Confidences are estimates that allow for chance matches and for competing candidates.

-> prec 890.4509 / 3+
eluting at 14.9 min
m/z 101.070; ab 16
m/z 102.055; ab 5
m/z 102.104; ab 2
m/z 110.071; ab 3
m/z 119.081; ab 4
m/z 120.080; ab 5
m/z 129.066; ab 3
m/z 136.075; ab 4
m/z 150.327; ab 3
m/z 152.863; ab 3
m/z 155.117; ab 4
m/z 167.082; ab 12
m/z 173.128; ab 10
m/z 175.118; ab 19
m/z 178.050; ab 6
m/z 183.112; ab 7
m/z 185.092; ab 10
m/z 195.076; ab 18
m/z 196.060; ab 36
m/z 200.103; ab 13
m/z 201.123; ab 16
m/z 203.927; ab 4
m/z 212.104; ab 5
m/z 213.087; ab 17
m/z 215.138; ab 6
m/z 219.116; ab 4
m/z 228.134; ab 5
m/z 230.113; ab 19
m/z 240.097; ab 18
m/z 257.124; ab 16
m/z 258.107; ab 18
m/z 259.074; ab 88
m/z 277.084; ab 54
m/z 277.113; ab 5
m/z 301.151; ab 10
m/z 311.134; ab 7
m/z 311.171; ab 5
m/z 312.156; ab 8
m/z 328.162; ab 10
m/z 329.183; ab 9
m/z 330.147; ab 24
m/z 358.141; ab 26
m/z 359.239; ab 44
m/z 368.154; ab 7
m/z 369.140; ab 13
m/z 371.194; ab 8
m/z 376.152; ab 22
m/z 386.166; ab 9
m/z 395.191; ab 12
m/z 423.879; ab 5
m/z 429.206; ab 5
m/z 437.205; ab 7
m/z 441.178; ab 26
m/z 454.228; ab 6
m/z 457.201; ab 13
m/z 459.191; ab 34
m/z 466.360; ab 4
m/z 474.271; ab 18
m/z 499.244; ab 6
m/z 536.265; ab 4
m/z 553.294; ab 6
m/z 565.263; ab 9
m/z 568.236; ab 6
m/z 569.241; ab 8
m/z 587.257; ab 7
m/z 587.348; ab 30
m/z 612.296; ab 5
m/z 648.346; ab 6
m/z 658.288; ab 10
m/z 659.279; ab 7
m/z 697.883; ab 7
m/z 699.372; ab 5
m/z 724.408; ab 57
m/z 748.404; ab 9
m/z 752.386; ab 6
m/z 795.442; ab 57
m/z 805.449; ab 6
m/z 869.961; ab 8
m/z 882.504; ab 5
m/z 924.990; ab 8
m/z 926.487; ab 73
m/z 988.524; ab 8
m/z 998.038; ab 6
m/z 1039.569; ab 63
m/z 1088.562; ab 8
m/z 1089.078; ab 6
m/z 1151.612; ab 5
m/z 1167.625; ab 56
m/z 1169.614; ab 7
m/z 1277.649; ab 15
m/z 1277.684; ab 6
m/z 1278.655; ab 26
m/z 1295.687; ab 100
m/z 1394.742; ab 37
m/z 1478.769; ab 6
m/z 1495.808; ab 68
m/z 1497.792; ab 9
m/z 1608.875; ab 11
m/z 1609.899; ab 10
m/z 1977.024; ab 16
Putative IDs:
#1 EM[Oxidation]VTQAQQEITVQQLMAHLDAIR, probability 99%
Modifications: oxidation on M2; Calculated mass: 2668.3313 Da; Error: -0.1 ppm; Cleavages seen: 15 of 22; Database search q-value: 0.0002; Neutral mass: 2668.331 Da
Fragment annotation:
m/z 101.07: Q immonium
m/z 102.06: a1
m/z 110.07: H immonium
m/z 173.13: int(VT-CO)
m/z 175.12: y1
m/z 183.11: int(VT-H2O)
m/z 200.10: int(QA)
m/z 201.12: int(VT)
m/z 212.10: int(TQ-H2O)
m/z 213.09: b2-CH4SO
m/z 215.14: int(IT)
m/z 228.13: int(VQ)
m/z 230.11: int(TQ)
m/z 240.10: int(QE-H2O)
m/z 257.12: int(QQ)
m/z 258.11: int(QE)
m/z 259.07: b2-H2O
m/z 277.08: b2
m/z 301.15: int(TQA)
m/z 311.17: int(VTQ-H2O)
m/z 312.16: b3-CH4SO
m/z 328.16: int(QAQ)
m/z 329.18: int(VTQ)
m/z 358.14: b3-H2O
m/z 359.24: y3
m/z 368.15: int(QQE-H2O)
m/z 371.19: int(QEI)
m/z 376.15: b3
m/z 386.17: int(QQE)
m/z 429.21: int(TQAQ)
m/z 457.20: int(AQQE)
m/z 459.19: b4-H2O
m/z 474.27: y4
m/z 587.35: y5
m/z 612.30: b6-CH4SO
m/z 648.35: y11^2
m/z 658.29: b6-H2O
m/z 697.88: y12^2
m/z 724.41: y6
m/z 748.40: y13^2
m/z 795.44: y7
m/z 924.99: y16-NH3^2
m/z 926.49: y8
m/z 988.52: y17-H2O^2
m/z 1039.57: y9
m/z 1088.56: y19-NH3^2
m/z 1167.63: y10
m/z 1277.68: y11-H2O
m/z 1278.66: y11-NH3
m/z 1295.69: y11
m/z 1394.74: y12
m/z 1478.77: y13-NH3
m/z 1495.81: y13
m/z 1608.88: y14
m/z 1977.02: y17-NH3

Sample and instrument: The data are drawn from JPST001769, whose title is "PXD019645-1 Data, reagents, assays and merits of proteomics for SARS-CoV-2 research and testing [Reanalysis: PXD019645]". The data also served to build spectral libraries for DIA and PRM assays of SARS-CoV-2 proteins. The enzyme used for digestion was trypsin. Instrument of acquisition: Orbitrap Fusion Lumos.